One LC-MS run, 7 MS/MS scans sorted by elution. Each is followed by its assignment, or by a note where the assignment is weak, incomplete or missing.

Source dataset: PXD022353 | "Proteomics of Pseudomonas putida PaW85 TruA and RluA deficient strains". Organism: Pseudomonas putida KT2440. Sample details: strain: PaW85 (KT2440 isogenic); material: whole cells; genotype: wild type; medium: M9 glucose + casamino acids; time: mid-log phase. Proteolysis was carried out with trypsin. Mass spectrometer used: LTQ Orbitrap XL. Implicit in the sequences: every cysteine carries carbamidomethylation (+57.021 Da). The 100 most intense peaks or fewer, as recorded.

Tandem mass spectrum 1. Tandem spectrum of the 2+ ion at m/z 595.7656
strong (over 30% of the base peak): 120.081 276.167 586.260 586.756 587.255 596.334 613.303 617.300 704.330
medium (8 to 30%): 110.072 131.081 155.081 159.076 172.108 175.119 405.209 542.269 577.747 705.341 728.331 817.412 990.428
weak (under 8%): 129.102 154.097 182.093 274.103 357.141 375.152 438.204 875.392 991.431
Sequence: QADFDAHETR isolated at M+1 [99%]
Modified residues: none
Calculated mass: 1188.5160 Da
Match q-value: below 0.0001
Species: Pseudomonas putida
Order not shown by the fragments: Q1-A2
Matched peaks: 110.072 imm H, 120.081 imm F, 172.108 a(2), 175.119 y(1), 182.093 b(2)-H2O, 276.167 y(2), 405.209 y(3), 438.204 y(7) 2+, 542.269 y(4), 586.260 prec-H2O 2+, 586.756 prec-NH3 2+, 587.255 prec-NH3 2+ M+1, 613.303 y(5), 728.331 y(6), 875.392 y(7), 990.428 y(8), 991.431 y(8) M+1

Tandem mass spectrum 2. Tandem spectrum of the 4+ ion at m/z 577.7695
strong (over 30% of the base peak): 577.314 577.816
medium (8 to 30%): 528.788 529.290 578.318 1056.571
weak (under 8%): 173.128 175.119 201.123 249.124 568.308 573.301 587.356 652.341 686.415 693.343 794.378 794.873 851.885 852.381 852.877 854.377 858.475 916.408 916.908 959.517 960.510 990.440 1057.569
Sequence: VTGAFEDSDTFRDDGYIDRK isolated at M+1 [90%]
Modified residues: none
Calculated mass: 2306.0451 Da
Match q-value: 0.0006
Species: Pseudomonas putida
Order not shown by the fragments: V1-T2, G3-F5, S8-D9, T10-K20
Matched peaks: 173.128 a(2), 201.123 b(2), 693.343 y(11) 2+, 794.378 y(13) 2+, 794.873 y(13) 2+ M+1, 851.885 y(14) 2+, 852.381 y(14) 2+ M+1, 852.877 y(14) 2+ M+2, 916.408 y(15) 2+, 916.908 y(15) 2+ M+1

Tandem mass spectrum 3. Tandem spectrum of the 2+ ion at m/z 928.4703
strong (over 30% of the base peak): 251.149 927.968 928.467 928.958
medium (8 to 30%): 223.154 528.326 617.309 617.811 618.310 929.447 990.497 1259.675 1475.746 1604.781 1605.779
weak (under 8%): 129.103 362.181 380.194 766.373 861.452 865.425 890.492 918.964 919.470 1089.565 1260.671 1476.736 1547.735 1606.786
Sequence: HLESEGLVEFADAKGPR isolated at M+1 [90%]
Modified residues: none
Calculated mass: 1853.9272 Da
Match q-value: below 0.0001
Species: Pseudomonas putida
Order not shown by the fragments: H1-L2, S4-E5, G6-L7, F10-D12, A13-R17
Matched peaks: 223.154 a(2), 251.149 b(2), 362.181 b(3)-H2O, 380.194 b(3), 528.326 y(5), 766.373 b(7), 861.452 y(8), 865.425 b(8), 918.964 prec-H2O 2+, 919.470 prec-H2O 2+ M+1, 927.968 prec 2+, 928.467 prec 2+ M+1, 990.497 y(9), 1089.565 y(10), 1259.675 y(12), 1260.671 y(12) M+1, 1475.746 y(14), 1604.781 y(15), 1605.779 y(15) M+1, 1606.786 y(15) M+2

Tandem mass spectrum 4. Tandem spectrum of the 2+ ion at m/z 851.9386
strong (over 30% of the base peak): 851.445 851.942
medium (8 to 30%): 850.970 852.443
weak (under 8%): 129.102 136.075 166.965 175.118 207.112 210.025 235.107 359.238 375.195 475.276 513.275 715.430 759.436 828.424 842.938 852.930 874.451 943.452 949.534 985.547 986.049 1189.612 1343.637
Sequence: LRQDISDDLATDLAR isolated at M+1 [90%]
Modified residues: none
Calculated mass: 1700.8693 Da
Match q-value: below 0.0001
Species: Pseudomonas putida
Order not shown by the fragments: L1-D4, I5-D7, L9-D12, L13-A14
Matched peaks: 175.118 y(1), 359.238 y(3), 513.275 b(4), 759.436 y(7), 828.424 b(7), 842.938 prec-NH3 2+, 874.451 y(8), 943.452 b(8), 1189.612 y(11), 1343.637 b(12)

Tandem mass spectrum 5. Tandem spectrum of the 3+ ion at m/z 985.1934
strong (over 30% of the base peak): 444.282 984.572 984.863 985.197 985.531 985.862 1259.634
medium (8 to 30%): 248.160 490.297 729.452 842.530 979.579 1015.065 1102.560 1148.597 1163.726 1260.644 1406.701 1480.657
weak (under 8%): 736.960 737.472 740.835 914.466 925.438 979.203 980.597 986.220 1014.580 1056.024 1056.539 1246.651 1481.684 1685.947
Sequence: LVANQMMHGPTGNEPLVALHIALTPVTK isolated at M+1 [80%]
Matched peaks: 248.160 y(2), 444.282 y(4), 490.297 y(9) 2+, 729.452 y(7), 736.960 y(14) 2+, 740.835 b(14) 2+, 842.530 y(8), 925.438 b(8), 979.203 prec-NH3 3+, 979.579 y(9), 984.863 prec 3+, 985.197 prec 3+ M+1, 985.531 prec 3+ M+2, 985.862 prec 3+ M+3, 1014.580 y(20) 2+, 1056.024 b(20) 2+, 1163.726 y(11), 1246.651 b(24)-NH3 2+, 1480.657 b(14)

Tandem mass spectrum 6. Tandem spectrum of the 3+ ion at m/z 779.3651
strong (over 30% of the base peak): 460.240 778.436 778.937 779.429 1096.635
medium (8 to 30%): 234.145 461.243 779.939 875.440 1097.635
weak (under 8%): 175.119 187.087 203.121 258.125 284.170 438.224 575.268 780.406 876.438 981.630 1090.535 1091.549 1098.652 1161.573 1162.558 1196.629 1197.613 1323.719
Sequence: GPMNIVNMMWAGGTPYMSIHK isolated at M+1 [55%]
Matched peaks: 258.125 a(3), 284.170 y(2), 438.224 y(7) 2+, 875.440 y(7), 876.438 y(7) M+1, 1090.535 y(10), 1161.573 y(11)

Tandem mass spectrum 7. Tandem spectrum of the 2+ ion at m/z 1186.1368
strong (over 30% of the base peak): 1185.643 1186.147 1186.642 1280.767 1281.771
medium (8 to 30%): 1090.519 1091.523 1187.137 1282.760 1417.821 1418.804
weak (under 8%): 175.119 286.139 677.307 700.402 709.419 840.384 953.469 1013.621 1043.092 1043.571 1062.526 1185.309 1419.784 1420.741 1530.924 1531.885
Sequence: VADLYDYLHPAVLQALNTVVR isolated at M+1 [65%] / VADLYDYLHPAVLQAVQTVVR isolated at M+1 [25%]
Matched peaks for the first candidate: 175.119 y(1), 286.139 b(3), 677.307 b(6), 700.402 y(13)-H2O 2+, 709.419 y(13) 2+, 840.384 b(7), 953.469 b(8), 1013.621 y(9), 1043.092 y(18) 2+, 1062.526 a(9), 1090.519 b(9), 1091.523 b(9) M+1, 1185.643 prec 2+, 1186.147 prec 2+ M+1, 1186.642 prec 2+ M+2, 1187.137 prec 2+ M+3, 1280.767 y(12), 1281.771 y(12) M+1, 1417.821 y(13), 1530.924 y(14)